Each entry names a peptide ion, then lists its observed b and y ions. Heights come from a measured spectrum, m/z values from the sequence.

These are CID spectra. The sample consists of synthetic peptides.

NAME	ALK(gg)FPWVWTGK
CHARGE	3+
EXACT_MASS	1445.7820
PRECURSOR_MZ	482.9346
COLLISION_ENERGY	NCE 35
m/z	相対強度	帰属
185.128	190	b2
204.134	30	y2
246.134	40	y4++
287.671	80	b4++
295.668	190	y5++
305.182	110	y3
336.197	120	b5++
388.708	30	y6++
427.266	180	b3
429.237	759	b6++
437.235	539	y7++
491.261	999	y4
510.769	170	y8++
571.811	30	b8++
574.335	250	b4
590.330	819	y5
622.335	50	b9++
631.838	949	y9++
650.846	50	b10++
671.388	50	b5
688.380	20	y10++
776.409	90	y6
857.467	180	b6
873.462	60	y7
956.535	10	b7

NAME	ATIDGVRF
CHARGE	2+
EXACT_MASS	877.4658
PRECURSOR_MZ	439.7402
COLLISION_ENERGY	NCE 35
m/z	相対強度	帰属
166.086	130	y1
173.092	350	b2
239.642	30	y4++
286.176	70	b3
322.187	260	y2
353.698	669	y6++
357.201	240	b7++
401.203	320	b4
404.222	130	y7++
421.256	300	y3
458.225	30	b5
478.277	509	y4
557.293	90	b6
593.304	989	y5
706.388	999	y6
713.394	280	b7
807.436	20	y7

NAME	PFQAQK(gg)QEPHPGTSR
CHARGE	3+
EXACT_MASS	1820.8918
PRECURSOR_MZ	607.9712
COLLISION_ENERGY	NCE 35
m/z	相対強度	帰属
175.119	10	y1
245.128	170	b2
259.140	50	y5++
262.151	50	y2
327.670	70	y6++
363.199	20	y3
373.187	290	b3
376.196	410	y7++
407.714	30	b6++
420.220	60	y4
440.717	20	y8++
444.224	120	b4
471.743	30	b7++
504.746	70	y9++
517.273	999	y5
536.265	80	b8++
572.283	210	b5
584.791	100	b9++
625.815	310	y10++
653.320	270	b10++
654.332	100	y6
689.845	220	y11++
701.847	30	b11++
725.363	739	y12++
730.357	60	b12++
751.385	350	y7
780.881	569	b13++
789.393	759	y13++
814.421	100	b6
824.397	70	b14++
862.927	150	y14++
880.427	50	y8
942.479	50	b7
1008.486	30	y9
1071.522	190	b8

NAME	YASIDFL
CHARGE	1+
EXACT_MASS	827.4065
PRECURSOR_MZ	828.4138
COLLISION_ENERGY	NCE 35
m/z	相対強度	帰属
235.108	16	b2
279.170	129	y2
322.140	64	b3
394.197	97	y3
435.224	193	b4
507.281	113	y4
550.251	838	b5
594.313	387	y5
697.319	999	b6

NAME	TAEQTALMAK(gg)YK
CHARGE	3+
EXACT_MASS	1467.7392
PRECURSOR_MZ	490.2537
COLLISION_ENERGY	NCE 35
m/z	相対強度	帰属
147.113	30	y1
173.092	130	b2
276.661	20	y3++
302.135	110	b3
310.176	290	y2
312.179	170	y4++
377.699	390	y5++
430.193	100	b4
434.241	400	y6++
469.760	250	y7++
520.284	100	y8++
531.241	80	b5
552.314	480	y3
580.292	70	b10++
584.313	270	y9++
602.278	430	b6
623.351	999	y4
648.834	889	y10++
661.824	30	b11++
684.353	200	y11++
715.362	579	b7
754.392	599	y5
846.403	120	b8
867.476	180	y6
917.440	20	b9
938.513	10	y7

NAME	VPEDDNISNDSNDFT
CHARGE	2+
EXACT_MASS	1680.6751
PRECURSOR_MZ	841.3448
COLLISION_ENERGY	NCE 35
m/z	相対強度	帰属
267.134	21	y2
496.204	10	y4
556.225	31	b5
583.236	42	y5
670.268	62	b6
698.263	83	y6
783.352	999	b7
812.306	83	y7
870.384	104	b8
899.338	541	y8
984.427	167	b9
1012.422	52	y9
1099.454	135	b10
1186.486	62	b11
1300.529	73	b12
1415.556	344	b13

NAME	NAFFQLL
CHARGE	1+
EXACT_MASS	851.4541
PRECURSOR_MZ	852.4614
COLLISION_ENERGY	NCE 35
m/z	相対強度	帰属
333.156	90	b3
373.245	30	y3
480.224	60	b4
520.313	110	y4
608.283	220	b5
667.381	80	y5
721.367	999	b6